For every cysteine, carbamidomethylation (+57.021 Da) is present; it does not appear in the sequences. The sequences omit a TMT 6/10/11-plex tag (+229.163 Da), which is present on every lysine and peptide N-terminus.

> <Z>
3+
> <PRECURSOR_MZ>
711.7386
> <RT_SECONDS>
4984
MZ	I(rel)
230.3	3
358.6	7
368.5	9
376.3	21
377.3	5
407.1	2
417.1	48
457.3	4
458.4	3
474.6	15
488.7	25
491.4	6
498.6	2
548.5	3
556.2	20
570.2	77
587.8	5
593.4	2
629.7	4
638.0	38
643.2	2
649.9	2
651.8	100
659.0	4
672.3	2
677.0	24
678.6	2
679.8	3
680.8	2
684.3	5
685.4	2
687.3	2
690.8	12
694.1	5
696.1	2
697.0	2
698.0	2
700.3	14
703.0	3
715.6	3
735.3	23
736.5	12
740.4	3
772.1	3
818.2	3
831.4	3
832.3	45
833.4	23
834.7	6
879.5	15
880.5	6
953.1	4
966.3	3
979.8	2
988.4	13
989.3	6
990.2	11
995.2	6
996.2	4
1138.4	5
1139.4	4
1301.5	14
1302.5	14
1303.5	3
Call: KQPYYYPPFDK (almost certain)
Calculated mass: 2132.1915 Da
Protein match: Phosphatidylinositol 4,5-bisphosphate 3-kinase catalytic subunit beta isoform (PIK3CB, P42338)
Position in protein: 500-510
Order not fixed by the main ion series: K1-Q2, P3-Y4, F9-D10
Annotation: y1 at 376.3 | y3 at 638.0 | y4 at 735.3 | y4^2 at 368.5 | y5 at 832.3 | y5^2 at 417.1 | b2 at 715.6 | b4^2 at 488.7 | b5 at 1138.4 | b5^2 at 570.2 | b6 at 1301.5 | b6^2 at 651.8 | b7^2 at 700.3 | b10^2 at 879.5 | b7-18^2 at 690.8 | y1+i at 377.3 | y4+i at 736.5 | y5+i at 833.4 | b5+i at 1139.4 | b6+i at 1302.5

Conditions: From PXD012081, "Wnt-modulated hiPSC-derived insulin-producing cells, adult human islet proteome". The sample comes from Homo sapiens. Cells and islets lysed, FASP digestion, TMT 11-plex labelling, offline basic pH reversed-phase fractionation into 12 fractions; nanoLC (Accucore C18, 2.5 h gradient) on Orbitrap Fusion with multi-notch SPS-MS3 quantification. Experimental condition: run type: fraction series; material: hiPSC-derived pancreatic endocrine cells and adult pancreatic islets (mixed in TMT pool); extract: basic pH reversed-phase peptide fraction. Proteolysis: trypsin. Measured on Orbitrap Fusion (CID). Fragments were measured at unit resolution, so match them within 0.5 m/z.